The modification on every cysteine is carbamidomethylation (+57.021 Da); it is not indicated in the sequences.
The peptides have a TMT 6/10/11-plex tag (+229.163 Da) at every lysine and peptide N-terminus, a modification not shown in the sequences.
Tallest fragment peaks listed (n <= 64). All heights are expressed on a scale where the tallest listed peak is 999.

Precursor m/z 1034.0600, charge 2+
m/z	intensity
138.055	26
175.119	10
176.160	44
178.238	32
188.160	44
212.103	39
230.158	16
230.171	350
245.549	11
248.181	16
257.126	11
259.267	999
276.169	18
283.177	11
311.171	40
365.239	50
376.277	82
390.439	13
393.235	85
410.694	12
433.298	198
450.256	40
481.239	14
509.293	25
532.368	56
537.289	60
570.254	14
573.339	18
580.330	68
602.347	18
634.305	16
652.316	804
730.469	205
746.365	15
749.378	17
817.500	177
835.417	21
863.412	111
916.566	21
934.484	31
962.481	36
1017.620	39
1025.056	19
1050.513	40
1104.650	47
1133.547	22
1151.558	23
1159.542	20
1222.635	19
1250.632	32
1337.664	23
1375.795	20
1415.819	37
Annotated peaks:
376.28  y1 +K
433.30  y2 +G
532.37  y3 +V
730.47  y5 +PT
817.50  y6 +S
916.57  y7 +V
1017.62  y8 +T
1104.65  y9 +S
393.24  b1 +Y
450.26  b2 +G
537.29  b3 +S
652.32  b4 +D
863.41  b6 +PN
962.48  b7 +V
634.31  b4-H2O
365.24  a1
509.29  a3
835.42  a6
934.48  a7
1025.06  prec-NH3++
212.10  int. PN
311.17  int. PNV
230.17  intact tag
Proposed peptide: YGSDPNVSTVSPTVGK as its M+1 isotope (prob. 0.25); YGSDPN[+0.9840]VSTVSPTVGK (prob. 0.15)
A deamidated peptide is hard to tell from a heavier isotope of the unmodified one.
Neutral mass: 2066.105 Da (M+1 peak)

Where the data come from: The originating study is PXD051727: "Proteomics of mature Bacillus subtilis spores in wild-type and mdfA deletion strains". This one is from Bacillus subtilis PY79. Experimental condition: strain: PY79; material: mature spores; extract: high pH reversed-phase peptide fraction; fraction: 4. For digestion, trypsin was used. MS instrument: Orbitrap Fusion.